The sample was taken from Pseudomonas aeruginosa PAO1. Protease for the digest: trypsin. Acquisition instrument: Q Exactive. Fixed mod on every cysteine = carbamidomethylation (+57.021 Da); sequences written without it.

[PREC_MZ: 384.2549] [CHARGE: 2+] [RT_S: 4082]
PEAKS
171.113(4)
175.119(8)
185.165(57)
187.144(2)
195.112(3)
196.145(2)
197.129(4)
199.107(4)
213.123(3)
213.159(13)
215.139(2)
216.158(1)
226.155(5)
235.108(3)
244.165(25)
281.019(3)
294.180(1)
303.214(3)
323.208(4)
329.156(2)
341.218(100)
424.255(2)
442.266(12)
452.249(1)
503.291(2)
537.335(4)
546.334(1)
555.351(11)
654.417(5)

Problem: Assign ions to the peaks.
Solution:
mz,ion
171.113,int TP-CO
185.165,a2
187.144,int IT-CO
195.112,int PP
197.129,int IT-H2O
199.107,int TP
213.123,y4-NH3²⁺
213.159,b2
215.139,int IT
226.155,y2-H2O
244.165,y2
323.208,y3-H2O
341.218,y3
424.255,y4-H2O
442.266,y4
537.335,y5-H2O
555.351,y5
654.417,y6

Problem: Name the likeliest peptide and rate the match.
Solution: LVITPPK
Probability: 0.99

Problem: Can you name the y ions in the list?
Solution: y2, y3, y4, y5 and y6.